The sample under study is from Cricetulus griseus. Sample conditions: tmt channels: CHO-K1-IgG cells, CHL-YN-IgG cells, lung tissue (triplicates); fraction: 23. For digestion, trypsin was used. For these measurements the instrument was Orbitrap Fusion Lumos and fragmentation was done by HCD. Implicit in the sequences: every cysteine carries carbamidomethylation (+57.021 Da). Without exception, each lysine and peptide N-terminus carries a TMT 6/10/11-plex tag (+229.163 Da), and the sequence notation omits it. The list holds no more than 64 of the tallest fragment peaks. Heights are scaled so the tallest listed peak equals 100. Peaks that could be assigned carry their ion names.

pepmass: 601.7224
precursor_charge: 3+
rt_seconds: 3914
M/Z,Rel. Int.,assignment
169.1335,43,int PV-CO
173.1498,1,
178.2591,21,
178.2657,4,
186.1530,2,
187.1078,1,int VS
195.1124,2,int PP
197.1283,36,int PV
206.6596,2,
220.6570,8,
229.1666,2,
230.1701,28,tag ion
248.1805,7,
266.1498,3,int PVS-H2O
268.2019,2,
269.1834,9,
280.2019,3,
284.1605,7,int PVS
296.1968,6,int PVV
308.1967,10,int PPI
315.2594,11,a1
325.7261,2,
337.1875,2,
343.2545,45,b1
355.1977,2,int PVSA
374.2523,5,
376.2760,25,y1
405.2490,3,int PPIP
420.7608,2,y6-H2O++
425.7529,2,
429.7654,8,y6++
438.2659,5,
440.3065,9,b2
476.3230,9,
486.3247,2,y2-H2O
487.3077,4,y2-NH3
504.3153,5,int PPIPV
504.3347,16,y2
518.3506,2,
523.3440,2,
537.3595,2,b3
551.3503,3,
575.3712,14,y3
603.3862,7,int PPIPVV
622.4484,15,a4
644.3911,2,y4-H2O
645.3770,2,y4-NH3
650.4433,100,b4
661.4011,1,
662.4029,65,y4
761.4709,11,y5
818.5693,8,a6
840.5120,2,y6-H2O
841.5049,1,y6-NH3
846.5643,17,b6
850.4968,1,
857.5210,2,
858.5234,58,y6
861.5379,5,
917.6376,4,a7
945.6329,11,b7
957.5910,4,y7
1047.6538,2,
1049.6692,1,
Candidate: LPPIPVVPVSAQK
Estimated confidence: 99%
Matched intensity: 85% | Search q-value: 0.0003 | Residues the ladder does not order: P5-V6